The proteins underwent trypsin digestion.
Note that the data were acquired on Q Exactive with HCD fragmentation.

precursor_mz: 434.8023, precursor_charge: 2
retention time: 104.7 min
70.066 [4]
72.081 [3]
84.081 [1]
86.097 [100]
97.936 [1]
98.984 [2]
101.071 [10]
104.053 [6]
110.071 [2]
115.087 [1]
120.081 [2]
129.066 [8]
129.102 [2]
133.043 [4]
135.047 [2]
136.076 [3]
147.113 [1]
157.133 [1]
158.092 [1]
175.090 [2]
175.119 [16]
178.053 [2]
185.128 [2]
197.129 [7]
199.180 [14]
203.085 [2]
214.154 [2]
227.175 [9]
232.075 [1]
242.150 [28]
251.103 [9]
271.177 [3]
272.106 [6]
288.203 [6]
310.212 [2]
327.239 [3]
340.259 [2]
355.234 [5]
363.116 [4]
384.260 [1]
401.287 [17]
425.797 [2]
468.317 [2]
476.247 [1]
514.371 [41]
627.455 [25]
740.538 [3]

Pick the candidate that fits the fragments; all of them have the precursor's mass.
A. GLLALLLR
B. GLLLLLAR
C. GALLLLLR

C, that is, GALLLLLR. Matched fragment ions of the b and y series: 6 for A, 1 for B and 10 for C.

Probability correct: 0.99
What each peak is:
y1 175.119
y2 288.203
y3 401.287
y4 514.371
y5 627.455
y6 740.538
b2 129.066
b3 242.150
b4 355.234
b5 468.317
y1-NH3 158.092
y2-NH3 271.177
y3-NH3 384.260
a2 101.071
a3 214.154
a4 327.239
prec-H2O 2+ 425.797
int. AL-CO 157.133
int. AL 185.128
int. LL-CO 199.180
int. LL 227.175
int. LLL 340.259
immonium L/I 86.097